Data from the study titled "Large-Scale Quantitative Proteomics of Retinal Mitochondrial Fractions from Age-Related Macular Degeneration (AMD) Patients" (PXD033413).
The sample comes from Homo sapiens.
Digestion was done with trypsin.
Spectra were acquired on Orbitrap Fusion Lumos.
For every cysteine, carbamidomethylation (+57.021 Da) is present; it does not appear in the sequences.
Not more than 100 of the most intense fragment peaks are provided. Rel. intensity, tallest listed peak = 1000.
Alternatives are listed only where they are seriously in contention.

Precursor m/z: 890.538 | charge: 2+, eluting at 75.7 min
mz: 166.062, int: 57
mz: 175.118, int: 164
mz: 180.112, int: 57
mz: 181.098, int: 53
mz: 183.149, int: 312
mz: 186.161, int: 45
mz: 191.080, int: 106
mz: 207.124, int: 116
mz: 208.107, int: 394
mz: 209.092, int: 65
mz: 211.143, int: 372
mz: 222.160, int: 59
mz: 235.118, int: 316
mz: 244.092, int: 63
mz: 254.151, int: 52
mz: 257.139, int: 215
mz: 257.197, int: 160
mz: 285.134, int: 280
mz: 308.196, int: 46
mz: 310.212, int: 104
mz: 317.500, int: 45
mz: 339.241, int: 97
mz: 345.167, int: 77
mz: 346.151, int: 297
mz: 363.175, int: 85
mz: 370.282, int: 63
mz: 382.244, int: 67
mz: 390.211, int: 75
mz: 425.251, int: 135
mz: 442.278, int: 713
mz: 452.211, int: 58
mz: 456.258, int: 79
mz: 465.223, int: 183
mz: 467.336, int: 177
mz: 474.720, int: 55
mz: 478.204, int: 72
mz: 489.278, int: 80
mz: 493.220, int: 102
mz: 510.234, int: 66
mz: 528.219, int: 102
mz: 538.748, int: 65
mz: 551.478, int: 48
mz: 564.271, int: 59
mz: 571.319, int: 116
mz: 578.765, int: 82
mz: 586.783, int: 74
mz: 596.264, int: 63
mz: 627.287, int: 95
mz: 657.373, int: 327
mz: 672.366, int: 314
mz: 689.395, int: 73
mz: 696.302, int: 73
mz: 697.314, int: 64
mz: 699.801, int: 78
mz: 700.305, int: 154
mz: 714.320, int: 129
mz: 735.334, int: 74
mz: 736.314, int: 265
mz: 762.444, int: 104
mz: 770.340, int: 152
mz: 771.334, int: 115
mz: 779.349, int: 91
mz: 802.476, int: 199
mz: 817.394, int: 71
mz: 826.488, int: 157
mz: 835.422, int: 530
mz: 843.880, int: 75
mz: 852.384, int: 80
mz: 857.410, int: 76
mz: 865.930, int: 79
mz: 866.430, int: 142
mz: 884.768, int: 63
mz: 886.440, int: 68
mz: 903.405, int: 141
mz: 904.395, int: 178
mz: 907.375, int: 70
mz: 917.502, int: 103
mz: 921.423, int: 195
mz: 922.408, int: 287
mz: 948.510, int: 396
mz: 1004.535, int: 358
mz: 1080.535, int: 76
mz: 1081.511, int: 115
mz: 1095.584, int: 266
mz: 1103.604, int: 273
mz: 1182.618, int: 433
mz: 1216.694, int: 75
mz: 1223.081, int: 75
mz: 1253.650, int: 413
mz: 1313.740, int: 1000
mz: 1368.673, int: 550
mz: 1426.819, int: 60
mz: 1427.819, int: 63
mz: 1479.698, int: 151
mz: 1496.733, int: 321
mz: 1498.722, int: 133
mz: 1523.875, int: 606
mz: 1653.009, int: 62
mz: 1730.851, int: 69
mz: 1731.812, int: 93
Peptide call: KKPLPLVSDLSLVQSR (confident, 99%)
Bonds covered: 13 of 15
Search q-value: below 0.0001
Source protein: Protein unc-13 homolog B (UNC13B, O14795)
Order taken from the database: S11-L12, Q14-S15
Explained peaks: 175.118 y1, 390.211 y3, 489.278 y4, 689.395 y6, 802.476 y7, 917.502 y8, 1004.535 y9, 1103.604 y10, 1216.694 y11, 1313.740 y12, 657.373 y12++, 1426.819 y13, 1523.875 y14, 762.444 y14++, 826.488 y15++, 257.197 b2, 467.336 b4, 672.366 y6-NH3, 308.196 int. PLP, 310.212 int. PLV, 339.241 int. KPL, 1427.819 y13 iso1